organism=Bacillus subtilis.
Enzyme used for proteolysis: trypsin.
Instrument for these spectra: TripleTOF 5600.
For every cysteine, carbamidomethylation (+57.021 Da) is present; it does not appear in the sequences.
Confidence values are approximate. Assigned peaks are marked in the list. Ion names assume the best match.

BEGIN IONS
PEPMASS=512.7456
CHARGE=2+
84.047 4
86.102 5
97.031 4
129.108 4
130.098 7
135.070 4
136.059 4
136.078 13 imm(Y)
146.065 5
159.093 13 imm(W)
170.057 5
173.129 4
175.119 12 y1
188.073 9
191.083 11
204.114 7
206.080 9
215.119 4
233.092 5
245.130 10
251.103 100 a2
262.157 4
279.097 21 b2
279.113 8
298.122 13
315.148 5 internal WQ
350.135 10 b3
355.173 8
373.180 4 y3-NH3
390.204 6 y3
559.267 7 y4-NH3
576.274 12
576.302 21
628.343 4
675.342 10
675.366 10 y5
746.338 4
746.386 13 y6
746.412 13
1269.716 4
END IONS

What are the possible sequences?
#1 DYAVWQSR 98%

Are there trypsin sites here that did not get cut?
No, none.

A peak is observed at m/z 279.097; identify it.
The ion at m/z 279.097 is b2, corresponding to the first 2 residues (DY), charge 1+.

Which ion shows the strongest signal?
The ion at m/z 251.103 is a2, corresponding to the first 2 residues (DY), charge 1+, minus CO.

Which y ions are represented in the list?
y1, y3, y5 and y6.